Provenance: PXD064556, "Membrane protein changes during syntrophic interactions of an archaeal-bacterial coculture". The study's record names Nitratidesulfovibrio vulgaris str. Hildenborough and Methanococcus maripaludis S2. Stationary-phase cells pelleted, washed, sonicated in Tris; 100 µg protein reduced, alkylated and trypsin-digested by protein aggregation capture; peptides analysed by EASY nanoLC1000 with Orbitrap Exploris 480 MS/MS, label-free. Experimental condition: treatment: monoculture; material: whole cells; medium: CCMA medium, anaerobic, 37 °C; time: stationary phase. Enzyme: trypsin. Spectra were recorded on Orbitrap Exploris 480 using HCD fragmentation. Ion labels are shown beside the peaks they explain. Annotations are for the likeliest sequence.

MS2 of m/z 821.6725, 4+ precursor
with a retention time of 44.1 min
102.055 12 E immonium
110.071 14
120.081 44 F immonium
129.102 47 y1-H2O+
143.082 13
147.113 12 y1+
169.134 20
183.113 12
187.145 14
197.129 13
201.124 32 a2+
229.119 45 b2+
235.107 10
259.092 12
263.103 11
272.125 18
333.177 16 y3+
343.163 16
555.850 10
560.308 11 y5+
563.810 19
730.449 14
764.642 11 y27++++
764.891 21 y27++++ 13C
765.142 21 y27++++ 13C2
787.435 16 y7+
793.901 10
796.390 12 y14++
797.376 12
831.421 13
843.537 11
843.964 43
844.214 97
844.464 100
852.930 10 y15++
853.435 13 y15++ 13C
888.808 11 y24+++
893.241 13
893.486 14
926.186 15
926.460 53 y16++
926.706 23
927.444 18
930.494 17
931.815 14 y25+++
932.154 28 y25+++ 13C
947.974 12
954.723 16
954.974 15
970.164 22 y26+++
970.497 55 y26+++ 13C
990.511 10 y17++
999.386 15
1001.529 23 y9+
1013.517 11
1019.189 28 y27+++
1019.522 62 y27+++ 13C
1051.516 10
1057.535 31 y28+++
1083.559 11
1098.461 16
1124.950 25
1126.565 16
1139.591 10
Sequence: LDFDEDSGKIALKFLMDESKDVNINIGEK
Probability: 99%
Elemental formula: C144H231N35O50S; Precursor mass error: +8.5 ppm; Bonds covered: 14 of 28; Protein: S-layer protein (slp, Q6M088); Protein's organism: Methanococcus maripaludis; Precursor neutral mass: 3282.661 Da